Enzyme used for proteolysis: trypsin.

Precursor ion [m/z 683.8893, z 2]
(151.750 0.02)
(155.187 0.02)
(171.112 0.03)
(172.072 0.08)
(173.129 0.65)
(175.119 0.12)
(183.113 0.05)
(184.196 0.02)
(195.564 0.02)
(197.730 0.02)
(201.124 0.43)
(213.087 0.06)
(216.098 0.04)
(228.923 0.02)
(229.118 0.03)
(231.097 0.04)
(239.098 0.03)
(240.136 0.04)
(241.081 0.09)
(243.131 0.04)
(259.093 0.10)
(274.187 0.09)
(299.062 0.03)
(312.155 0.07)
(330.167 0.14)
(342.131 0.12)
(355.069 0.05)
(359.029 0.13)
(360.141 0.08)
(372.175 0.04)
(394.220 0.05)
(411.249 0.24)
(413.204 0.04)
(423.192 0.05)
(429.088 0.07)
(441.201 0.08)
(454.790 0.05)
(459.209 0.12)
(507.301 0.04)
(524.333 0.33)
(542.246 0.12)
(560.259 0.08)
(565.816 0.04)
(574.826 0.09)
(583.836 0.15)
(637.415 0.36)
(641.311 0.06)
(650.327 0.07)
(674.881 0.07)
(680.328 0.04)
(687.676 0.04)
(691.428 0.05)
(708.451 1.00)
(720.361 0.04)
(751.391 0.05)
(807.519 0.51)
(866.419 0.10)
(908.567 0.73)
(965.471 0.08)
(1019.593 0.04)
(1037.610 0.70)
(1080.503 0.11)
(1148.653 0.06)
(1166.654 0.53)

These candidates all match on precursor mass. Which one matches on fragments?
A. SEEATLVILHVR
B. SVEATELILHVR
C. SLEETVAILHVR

Best fit: C

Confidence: secure
Assigned peaks: 708.451 y6; 908.567 y8; 1037.610 y9; 173.129 a2; 1166.654 y10; 807.519 y7; 201.124 b2; 637.415 y5; 524.333 y4; 411.249 y3; 583.836 y10++; 330.167 b3; 459.209 b4; 175.119 y1; 542.246 b5-H2O; 342.131 internal EET-H2O; 259.093 internal EE; 274.187 y2; 241.081 internal EE-H2O; 574.826 y10-H2O++; 560.259 b5; 360.141 internal EET; 441.201 b4-H2O; 674.881 p-H2O++; 312.155 b3-H2O; 641.311 b6-H2O; 1148.653 y10-H2O; 213.087 internal ET-H2O; 394.220 y3-NH3; 454.790 y8++; 691.428 y6-NH3; 183.113 b2-H2O; 1019.593 y9-H2O; 507.301 y4-NH3; 231.097 internal ET; 372.175 internal LEE; 171.112 internal VA